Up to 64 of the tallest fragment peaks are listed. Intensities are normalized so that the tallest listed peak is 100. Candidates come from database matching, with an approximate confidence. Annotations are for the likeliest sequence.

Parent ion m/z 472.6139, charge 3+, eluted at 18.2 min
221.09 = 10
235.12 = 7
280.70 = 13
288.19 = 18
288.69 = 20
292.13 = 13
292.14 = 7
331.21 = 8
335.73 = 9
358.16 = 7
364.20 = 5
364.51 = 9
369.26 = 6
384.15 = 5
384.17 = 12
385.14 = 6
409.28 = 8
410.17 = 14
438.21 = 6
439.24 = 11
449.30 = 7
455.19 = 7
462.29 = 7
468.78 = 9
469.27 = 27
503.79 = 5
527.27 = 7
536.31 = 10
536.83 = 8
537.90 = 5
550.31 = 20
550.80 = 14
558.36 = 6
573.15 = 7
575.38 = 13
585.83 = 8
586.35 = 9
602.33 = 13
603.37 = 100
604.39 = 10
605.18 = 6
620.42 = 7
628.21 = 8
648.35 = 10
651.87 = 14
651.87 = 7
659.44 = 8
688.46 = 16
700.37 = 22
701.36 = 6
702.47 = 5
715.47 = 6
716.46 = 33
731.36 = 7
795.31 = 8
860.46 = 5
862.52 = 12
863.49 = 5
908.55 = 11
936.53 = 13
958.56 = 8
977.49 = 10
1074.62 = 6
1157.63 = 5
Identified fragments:
603.37	b5+
716.46	b6+
700.37	y6+
550.31	b9++
688.46	a6+
651.87	y11++
575.38	a5+
292.13	int. GYA
602.33	y10++
936.53	b8+
908.55	a8+
468.78	b8++
586.35	b5-NH3+
585.83	b10++
731.36	int. PHIYGY
449.30	b4-NH3+
455.19	int. YGYA
369.26	b3+
Leading candidate: LVRPHIYGYAVK [very strong, 99%]
Molecular formula: C68H106N18O15; Calculated mass: 1414.8085 Da; Mass error: +8.0 ppm; Bonds covered: 8 of 11; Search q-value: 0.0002

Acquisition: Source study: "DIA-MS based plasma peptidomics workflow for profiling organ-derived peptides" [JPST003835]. Sample origin: Mus musculus. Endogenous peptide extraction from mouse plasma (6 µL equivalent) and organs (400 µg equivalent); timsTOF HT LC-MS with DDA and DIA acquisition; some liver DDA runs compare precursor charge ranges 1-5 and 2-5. No protease was used to prepare these peptides. These spectra were measured on timsTOF HT.